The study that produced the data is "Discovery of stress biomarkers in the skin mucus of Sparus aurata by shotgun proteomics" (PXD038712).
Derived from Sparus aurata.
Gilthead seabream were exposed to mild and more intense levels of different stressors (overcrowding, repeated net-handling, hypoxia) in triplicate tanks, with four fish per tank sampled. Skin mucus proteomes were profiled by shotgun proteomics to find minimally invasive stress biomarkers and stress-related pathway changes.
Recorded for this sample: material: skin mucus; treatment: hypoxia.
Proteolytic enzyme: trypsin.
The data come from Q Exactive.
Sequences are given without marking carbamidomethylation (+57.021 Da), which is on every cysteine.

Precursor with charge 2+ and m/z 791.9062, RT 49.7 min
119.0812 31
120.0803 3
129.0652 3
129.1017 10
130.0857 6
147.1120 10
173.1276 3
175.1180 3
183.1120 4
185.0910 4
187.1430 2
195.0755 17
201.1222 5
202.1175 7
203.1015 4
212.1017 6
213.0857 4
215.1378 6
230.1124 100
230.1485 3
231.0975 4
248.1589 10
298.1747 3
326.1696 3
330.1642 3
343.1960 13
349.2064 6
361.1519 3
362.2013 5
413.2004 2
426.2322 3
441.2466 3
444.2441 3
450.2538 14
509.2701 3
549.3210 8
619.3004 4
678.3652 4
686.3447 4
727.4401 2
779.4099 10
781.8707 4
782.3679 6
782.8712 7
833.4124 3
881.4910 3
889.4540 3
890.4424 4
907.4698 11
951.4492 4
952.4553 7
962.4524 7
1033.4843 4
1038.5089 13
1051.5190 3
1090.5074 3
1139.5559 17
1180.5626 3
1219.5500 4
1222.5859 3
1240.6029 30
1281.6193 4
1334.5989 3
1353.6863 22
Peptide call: TQITTMQTEVTTTK, 0.99
PTMs: none; Formula: C65H115N17O26S; Bonds covered: 12 of 13; Protein match: POF1B helix-loop-helix domain-containing protein (pof1b, A0A671VND1); Residues: 233-246; Species: Sparus aurata; Residues the ladder does not order: T1-Q2
Interpreted peaks: 147.11 -> y1 | 248.16 -> y2 | 349.21 -> y3 | 450.25 -> y4 | 549.32 -> y5 | 678.37 -> y6 | 779.41 -> y7 | 907.47 -> y8 | 1038.51 -> y9 | 1139.56 -> y10 | 1240.60 -> y11 | 1353.69 -> y12 | 230.11 -> b2 | 343.20 -> b3 | 444.24 -> b4 | 129.10 -> y1-H2O | 130.09 -> y1-NH3 | 230.15 -> y2-H2O | 889.45 -> y8-H2O | 890.44 -> y8-NH3 | 1222.59 -> y11-H2O | 212.10 -> b2-H2O | 213.09 -> b2-NH3 | 326.17 -> b3-NH3 | 426.23 -> b4-H2O | 202.12 -> a2 | 173.13 -> internal VT-CO | 183.11 -> internal VT-H2O | 185.09 -> internal TT-H2O | 187.14 -> internal IT-CO | 201.12 -> internal VT | 203.10 -> internal TT | 215.14 -> internal IT | 231.10 -> internal TE | 330.16 -> internal TEV | 361.15 -> internal TMQ
Probable co-eluting peptide: RDAETLFEAGENTK/2 at m/z 790.88, with 362.20 -> y3 | 619.30 -> y6 | 686.34 -> b6 | 833.41 -> b7 | 962.45 -> b8 | 1033.48 -> b9 | 1090.51 -> b10 | 1219.55 -> b11